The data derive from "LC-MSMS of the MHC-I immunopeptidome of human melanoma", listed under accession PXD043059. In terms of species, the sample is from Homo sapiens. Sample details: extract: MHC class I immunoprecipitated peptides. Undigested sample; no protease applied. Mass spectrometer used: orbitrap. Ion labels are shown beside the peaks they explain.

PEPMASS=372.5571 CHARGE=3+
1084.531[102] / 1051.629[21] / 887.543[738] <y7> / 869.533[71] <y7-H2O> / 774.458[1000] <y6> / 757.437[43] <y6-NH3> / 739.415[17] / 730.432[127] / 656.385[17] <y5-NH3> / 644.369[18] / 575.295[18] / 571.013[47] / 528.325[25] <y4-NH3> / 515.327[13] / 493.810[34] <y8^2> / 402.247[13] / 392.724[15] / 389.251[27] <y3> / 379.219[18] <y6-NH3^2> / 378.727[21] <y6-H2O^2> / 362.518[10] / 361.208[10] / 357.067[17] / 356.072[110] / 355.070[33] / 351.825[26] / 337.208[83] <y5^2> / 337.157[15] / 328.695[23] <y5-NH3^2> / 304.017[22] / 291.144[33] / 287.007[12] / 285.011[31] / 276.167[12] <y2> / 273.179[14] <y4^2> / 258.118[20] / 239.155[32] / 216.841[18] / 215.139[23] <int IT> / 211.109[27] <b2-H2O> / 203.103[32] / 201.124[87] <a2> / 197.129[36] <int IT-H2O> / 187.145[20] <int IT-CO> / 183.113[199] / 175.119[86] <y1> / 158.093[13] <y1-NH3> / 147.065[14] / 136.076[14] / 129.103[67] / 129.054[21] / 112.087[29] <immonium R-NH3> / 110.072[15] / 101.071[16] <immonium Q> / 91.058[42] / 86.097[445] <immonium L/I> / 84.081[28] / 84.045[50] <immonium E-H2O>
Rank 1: EVITQRLTR
Posterior probability: 99%
Competing matches: nothing close
Chemical formula: C47H86N16O15; Calculated mass: 1114.6459 Da; Error: +3.2 ppm; Explained intensity: 71%; Bonds covered: 8 of 8; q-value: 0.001; Taxon: Homo sapiens; Order not shown by the fragments: none